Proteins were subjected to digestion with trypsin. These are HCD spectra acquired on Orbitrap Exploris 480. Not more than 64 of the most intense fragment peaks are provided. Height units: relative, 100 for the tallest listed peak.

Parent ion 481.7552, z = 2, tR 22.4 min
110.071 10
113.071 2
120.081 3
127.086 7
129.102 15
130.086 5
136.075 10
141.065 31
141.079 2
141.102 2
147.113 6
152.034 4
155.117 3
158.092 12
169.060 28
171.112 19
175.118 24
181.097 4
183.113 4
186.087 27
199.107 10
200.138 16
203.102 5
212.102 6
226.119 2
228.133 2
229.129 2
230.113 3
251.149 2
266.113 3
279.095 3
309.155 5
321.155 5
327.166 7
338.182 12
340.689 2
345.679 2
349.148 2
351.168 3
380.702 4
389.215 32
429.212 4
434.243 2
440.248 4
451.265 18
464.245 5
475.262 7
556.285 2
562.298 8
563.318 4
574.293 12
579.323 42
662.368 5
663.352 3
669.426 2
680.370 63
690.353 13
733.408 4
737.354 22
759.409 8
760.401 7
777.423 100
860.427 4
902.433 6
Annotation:
175.12: y(1) +R
338.18: y(2) +Y
451.27: y(3) +L
579.32: y(4) +Q
680.37: y(5) +T
340.69: y(5)(2+)
777.42: y(6) +P
389.22: y(6)(2+)
186.09: b(2) +AN
321.16: y(2)-17
434.24: y(3)-17
562.30: y(4)-17
759.41: y(6)-18
760.40: y(6)-17
380.70: y(6)-17(2+)
169.06: b(2)-17
266.11: b(3)-17
158.09: a(2)
171.11: int PT-28
181.10: int PT-18
199.11: int PT
212.10: int NP
230.11: int TQ
309.16: int PTQ-18
327.17: int PTQ
440.25: int PTQL
136.08: Imm-Y
Proposed peptides:
* ANPTQLYR | very high
Elemental formula: C42H67N13O13
Cleavages seen: 6 of 7
Precursor neutral mass: 961.496 Da